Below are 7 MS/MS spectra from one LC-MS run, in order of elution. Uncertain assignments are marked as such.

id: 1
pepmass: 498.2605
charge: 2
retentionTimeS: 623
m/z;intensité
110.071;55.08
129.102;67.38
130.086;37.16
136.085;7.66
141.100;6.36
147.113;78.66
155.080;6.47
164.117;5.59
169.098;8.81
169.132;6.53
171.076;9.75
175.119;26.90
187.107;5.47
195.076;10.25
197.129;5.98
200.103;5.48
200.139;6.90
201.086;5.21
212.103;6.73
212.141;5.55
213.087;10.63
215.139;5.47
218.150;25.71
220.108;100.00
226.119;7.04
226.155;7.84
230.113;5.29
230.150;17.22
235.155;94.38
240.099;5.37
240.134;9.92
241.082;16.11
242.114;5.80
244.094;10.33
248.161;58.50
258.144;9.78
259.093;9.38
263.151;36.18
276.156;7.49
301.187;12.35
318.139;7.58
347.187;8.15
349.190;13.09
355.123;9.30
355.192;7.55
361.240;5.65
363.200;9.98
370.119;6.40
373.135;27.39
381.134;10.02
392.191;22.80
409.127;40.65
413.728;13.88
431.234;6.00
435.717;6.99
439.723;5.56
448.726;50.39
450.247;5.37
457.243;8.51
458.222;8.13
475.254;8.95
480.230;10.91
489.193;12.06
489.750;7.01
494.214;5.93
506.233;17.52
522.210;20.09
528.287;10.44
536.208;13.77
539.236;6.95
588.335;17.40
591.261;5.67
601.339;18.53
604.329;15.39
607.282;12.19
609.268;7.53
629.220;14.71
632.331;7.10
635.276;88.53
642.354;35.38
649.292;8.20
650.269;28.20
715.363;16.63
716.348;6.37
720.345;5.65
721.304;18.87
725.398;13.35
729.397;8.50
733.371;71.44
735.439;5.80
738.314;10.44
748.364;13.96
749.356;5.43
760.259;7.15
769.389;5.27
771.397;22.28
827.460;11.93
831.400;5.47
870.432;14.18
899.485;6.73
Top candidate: (+26)-VHENEITK
ID confidence: good, 85%
Alternative assignments: anything else (speculative, 15%)
Mods: an acetaldehyde adduct on the N-terminus; Bond coverage: 7 of 7; Neutral mass: 994.506 Da
Interpreted peaks:
  235.155 a2
  635.276 b5
  147.113 y1
  733.371 y6
  129.102 y1-H2O
  248.161 y2
  110.071 immonium H
  130.086 y1-NH3
  263.151 b2
  373.135 int(ENE)
  392.191 b3
  506.233 b4
  230.150 y2-H2O
  715.363 y6-H2O
  604.329 y5
  870.432 y7
  748.364 b6
  607.282 a5
  355.123 int(ENE-H2O)
  458.222 int(NEIT)
  318.139 b5^2
  489.750 precursor-NH3^2
  435.717 y7^2
  716.348 y6-NH3
  361.240 y3
  831.400 b7-H2O

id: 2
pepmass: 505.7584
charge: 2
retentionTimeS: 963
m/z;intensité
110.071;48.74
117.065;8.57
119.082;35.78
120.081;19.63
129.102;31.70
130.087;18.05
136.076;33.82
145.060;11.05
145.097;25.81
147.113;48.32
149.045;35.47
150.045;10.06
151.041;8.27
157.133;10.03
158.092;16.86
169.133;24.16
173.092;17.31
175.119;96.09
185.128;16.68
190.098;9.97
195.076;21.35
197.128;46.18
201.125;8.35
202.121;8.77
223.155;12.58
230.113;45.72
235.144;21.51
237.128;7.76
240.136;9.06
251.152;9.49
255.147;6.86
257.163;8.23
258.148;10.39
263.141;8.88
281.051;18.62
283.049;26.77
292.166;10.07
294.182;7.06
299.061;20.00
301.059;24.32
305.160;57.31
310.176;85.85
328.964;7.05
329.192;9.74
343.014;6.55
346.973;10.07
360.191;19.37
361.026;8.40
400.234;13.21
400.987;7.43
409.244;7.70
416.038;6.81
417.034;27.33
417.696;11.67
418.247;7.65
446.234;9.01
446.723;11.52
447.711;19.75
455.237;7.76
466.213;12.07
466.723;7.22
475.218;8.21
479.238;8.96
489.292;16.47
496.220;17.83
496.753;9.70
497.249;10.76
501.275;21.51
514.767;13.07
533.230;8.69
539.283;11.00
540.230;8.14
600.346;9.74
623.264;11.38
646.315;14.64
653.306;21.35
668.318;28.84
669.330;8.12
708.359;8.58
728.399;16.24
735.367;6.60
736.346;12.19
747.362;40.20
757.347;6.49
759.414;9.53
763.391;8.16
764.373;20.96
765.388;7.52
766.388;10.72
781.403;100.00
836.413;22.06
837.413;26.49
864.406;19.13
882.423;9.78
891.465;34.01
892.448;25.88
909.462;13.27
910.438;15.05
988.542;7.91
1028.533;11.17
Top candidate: TQLEELQK with a sodium ion in place of a proton (+21.982 Da); the site is not settled
ID confidence: good, 90%
Neutral mass: 1009.502 Da
Interpreted peaks:
  781.403 y6
  147.113 y1
  230.113 b2
  891.465 y7-H2O
  129.102 y1-H2O
  668.318 y5
  892.448 y7-NH3
  836.413 a7
  764.373 y6-NH3
  864.406 b7
  130.087 y1-NH3
  909.462 y7
  736.346 b6
  446.723 y7-NH3^2
  623.264 b5
  539.283 y4
  497.249 precursor-NH3^2
  258.148 y2-NH3
  496.753 precursor-H2O^2
  446.234 y7-H2O^2
  202.121 a2
  257.163 y2-H2O
  763.391 y6-H2O
  455.237 y7^2

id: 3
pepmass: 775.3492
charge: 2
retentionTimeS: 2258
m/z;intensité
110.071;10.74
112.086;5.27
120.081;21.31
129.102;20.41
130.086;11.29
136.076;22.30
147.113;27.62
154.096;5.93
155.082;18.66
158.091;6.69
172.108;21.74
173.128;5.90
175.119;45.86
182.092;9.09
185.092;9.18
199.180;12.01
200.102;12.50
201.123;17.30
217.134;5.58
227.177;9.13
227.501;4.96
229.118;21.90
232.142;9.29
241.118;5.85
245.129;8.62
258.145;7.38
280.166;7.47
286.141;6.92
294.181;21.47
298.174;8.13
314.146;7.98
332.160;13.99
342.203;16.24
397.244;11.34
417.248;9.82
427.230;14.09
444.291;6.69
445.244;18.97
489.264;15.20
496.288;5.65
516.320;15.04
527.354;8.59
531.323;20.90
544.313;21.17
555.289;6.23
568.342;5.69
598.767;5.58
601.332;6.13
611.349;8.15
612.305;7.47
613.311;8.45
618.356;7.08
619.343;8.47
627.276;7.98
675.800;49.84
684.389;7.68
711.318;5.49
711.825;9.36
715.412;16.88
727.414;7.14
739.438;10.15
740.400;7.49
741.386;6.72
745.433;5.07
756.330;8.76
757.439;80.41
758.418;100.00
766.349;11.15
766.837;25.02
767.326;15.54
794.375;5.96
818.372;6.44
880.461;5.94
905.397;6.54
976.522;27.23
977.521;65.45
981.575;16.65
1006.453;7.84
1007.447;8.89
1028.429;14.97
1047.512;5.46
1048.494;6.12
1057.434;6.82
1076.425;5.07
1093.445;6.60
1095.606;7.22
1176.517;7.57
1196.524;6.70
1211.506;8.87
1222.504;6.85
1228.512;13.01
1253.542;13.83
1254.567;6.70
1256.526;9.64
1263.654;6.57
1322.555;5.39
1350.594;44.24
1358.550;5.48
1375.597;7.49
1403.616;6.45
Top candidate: QAPGPAPDYSSYFK with a sodium ion in place of a proton (+21.982 Da) (unlocalised)
ID confidence: good, 90%
Neutral mass: 1548.684 Da
Interpreted peaks:
  675.800 y12^2
  1350.594 y12
  147.113 y1
  766.837 precursor-NH3^2
  136.076 immonium Y
  172.108 a2
  294.181 y2
  120.081 immonium F
  129.102 y1-H2O
  1028.429 y8
  1253.542 y11
  200.102 b2
  130.086 y1-NH3
  766.349 precursor-H2O^2
  1256.526 b12
  711.825 y13^2+i
  182.092 b2-H2O
  756.330 b8
  627.276 y11^2
  1196.524 y10
  1093.445 b11
  1403.616 y13-H2O
  794.375 y6
  598.767 y10^2
  711.318 y13^2
  1076.425 b11-NH3

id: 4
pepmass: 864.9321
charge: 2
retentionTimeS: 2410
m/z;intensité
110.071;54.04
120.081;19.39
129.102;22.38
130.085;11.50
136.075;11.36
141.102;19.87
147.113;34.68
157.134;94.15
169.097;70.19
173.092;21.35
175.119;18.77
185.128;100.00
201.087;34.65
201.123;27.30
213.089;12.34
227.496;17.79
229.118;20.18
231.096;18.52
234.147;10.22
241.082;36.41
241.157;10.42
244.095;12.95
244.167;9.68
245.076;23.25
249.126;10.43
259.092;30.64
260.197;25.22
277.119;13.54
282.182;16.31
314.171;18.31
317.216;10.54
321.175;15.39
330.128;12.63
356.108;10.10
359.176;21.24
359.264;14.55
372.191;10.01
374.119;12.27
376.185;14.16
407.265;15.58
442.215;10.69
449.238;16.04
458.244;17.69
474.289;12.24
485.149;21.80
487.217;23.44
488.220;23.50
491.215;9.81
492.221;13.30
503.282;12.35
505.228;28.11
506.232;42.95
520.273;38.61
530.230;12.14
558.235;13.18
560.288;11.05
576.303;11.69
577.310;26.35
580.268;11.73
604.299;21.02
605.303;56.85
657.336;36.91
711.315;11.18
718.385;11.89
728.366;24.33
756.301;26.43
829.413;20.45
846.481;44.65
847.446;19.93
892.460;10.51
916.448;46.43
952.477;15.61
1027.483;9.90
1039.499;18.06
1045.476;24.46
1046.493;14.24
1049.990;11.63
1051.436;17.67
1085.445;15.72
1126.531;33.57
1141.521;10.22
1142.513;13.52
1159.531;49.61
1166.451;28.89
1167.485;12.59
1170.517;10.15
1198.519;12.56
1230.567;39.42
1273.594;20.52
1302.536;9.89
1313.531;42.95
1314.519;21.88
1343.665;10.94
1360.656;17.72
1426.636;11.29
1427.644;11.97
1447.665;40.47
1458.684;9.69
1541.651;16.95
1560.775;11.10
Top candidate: PAISSFSSSGTGFGEGLK
ID confidence: firm, 99%
Mods: none; Bond coverage: 11 of 17; Neutral mass: 1727.850 Da
Interpreted peaks:
  169.097 b2
  1447.665 y15
  147.113 y1
  1126.531 y12
  260.197 y2
  129.102 y1-H2O
  1273.594 y13
  847.446 y9-H2O
  141.102 a2
  120.081 immonium F
  1039.499 y11
  1360.656 y14
  282.182 b3
  952.477 y10
  503.282 y5
  130.085 y1-NH3
  1560.775 y16
  317.216 y3

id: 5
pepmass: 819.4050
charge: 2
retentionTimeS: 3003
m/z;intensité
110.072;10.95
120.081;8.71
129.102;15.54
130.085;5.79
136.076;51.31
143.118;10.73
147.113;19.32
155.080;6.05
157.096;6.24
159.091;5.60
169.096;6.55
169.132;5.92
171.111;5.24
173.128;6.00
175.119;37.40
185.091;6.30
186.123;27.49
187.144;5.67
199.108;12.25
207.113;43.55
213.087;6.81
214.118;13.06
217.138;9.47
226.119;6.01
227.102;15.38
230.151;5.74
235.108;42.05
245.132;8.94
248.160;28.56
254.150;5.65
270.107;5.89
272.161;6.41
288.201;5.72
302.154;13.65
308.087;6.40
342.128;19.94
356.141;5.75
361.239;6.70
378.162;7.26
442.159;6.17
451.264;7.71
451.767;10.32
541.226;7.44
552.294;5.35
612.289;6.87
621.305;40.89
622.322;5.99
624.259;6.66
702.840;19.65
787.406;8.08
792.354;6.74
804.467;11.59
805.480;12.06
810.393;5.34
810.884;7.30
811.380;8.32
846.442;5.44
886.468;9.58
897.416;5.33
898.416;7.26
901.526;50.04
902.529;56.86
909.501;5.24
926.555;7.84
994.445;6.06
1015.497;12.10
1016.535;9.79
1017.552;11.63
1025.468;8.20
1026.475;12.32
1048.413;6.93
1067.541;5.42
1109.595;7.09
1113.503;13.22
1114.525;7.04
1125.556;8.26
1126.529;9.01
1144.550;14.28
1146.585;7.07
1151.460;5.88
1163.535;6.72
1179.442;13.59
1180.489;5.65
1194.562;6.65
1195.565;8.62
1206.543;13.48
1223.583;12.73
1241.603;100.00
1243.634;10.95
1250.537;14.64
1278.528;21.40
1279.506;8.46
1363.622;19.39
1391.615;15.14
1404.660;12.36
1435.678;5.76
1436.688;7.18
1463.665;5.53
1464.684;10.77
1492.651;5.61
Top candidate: IMGIPEEEQMGLLR with a sodium ion in place of a proton (+21.982 Da); the site is not settled
ID confidence: tentative, 40%
Alternative assignments: anything else (tentative, 60%)
Neutral mass: 1636.795 Da
Interpreted peaks:
  175.119 y1
  302.154 b3
  1206.543 y10-NH3
  1223.583 y10
  217.138 a2
  1126.529 y9
  245.132 b2
  811.380 precursor-NH3^2+i
  810.884 precursor-NH3^2
  612.289 y10^2
  792.354 b7
  288.201 y2
  1180.489 b10
  1463.665 b13
  846.442 y7
  810.393 precursor-H2O^2

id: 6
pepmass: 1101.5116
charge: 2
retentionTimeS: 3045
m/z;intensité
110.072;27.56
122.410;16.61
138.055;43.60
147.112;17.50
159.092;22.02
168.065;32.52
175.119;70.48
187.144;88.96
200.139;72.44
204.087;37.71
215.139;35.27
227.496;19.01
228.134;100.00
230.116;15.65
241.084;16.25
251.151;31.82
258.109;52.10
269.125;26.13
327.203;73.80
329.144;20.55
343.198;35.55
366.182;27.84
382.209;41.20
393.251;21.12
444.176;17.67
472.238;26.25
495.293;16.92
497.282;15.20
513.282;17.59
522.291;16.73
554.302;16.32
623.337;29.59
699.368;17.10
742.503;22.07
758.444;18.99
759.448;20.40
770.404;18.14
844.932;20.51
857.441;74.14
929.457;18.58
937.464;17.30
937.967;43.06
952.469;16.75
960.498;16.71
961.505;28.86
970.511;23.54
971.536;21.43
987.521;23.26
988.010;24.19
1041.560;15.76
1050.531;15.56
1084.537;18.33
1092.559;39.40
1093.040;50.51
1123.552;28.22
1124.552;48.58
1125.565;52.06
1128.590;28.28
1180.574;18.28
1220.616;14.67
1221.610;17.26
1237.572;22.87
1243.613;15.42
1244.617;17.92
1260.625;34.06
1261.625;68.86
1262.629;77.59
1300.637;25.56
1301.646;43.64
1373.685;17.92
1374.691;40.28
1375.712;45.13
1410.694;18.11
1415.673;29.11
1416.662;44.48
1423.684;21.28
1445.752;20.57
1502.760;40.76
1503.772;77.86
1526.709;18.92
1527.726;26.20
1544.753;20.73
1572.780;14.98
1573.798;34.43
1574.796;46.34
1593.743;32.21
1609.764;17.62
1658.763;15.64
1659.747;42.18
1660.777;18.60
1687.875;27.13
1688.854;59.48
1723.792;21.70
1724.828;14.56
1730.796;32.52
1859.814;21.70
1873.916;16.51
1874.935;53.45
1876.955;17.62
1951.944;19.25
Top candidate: TIQEADQ(deam)DGDSAISFTEFVK
ID confidence: fair, 70%
Alternative assignments: TIQEADQDGDSAISFTEFVK via the M+1 peak (speculative, 25%)
Neutral mass: 2201.009 Da
Interpreted peaks (first sequence):
  187.144 a2
  857.441 y7
  1659.747 y15
  343.198 b3
  215.139 b2
  1730.796 y16
  623.337 y5
  1415.673 y13
  1128.590 y10
  472.238 b4
  1300.637 y12
  970.511 y8
  1859.814 y17
  393.251 y3
  1526.709 y14-H2O
  770.404 y6
  1244.617 y11+i
  147.112 y1
  522.291 y4
  1041.560 y9
  1243.613 y11

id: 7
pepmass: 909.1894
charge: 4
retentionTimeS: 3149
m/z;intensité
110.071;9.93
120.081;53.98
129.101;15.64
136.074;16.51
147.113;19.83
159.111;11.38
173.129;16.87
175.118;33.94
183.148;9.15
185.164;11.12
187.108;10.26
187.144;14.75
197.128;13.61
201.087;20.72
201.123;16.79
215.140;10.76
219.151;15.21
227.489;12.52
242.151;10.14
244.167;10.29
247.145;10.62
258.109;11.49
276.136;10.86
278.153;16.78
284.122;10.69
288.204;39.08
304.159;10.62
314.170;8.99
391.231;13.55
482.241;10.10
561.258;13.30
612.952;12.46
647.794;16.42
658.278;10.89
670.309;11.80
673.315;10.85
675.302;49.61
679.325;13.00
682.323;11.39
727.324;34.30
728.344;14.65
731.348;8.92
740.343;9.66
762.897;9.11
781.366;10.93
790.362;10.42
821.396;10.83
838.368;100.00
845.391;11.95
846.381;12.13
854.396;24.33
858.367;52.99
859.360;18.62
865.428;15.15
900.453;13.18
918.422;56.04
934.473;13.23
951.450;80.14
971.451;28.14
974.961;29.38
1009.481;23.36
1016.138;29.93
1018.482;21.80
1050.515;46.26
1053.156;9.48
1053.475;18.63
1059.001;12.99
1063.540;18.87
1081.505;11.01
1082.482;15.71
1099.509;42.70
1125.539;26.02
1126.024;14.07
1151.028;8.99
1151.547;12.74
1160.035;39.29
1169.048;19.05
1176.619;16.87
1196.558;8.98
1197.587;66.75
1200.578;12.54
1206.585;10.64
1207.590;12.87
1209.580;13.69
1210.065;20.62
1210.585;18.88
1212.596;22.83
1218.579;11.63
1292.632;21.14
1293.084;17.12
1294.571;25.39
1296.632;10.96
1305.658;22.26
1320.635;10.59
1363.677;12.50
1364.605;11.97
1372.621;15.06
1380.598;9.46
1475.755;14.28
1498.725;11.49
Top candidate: EC(cam)LHDDSRPALPSTQQLSVDSVFVLYNQEER via the M+1 peak
ID confidence: firm, 99%
Mods: carbamidomethylation on C2; Bond coverage: 17 of 30; Neutral mass: 3632.728 Da (M+1 peak)
Interpreted peaks:
  838.368 y6
  951.450 y7
  1197.587 y9
  918.422 b16^2
  120.081 immonium F
  675.302 y5
  1050.515 y8
  1160.035 b21-H2O^2
  175.118 y1
  974.961 b17^2
  1125.539 b20^2
  1294.571 b11
  854.396 b15^2
  1009.481 b18-H2O^2
  1018.482 b18^2
  1210.065 b22-NH3^2
  1169.048 b21^2
  173.129 int(LS-CO)
  201.123 int(LS)
  136.074 immonium Y
  647.794 b11^2
  219.151 int(VF-CO)
  1209.580 b22-H2O^2
  561.258 y4
  679.325 b18^3
  1059.001 b19-H2O^2
  845.391 b15-H2O^2
  1218.579 b22^2
  258.109 int(QE)
  1498.725 y12
  159.111 int(SV-CO)
  781.366 b14-H2O^2
  658.278 y5-NH3
  247.145 int(VF)
  304.159 y2
  790.362 b14^2
  187.108 int(SV)
  242.151 int(QL)
  110.071 immonium H

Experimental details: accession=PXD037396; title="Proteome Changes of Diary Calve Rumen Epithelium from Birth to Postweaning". Material from Bos taurus was analysed. The sample: strain: Holstein; material: rumen epithelium. For digestion, trypsin was used. These are HCD spectra acquired on Q Exactive HF.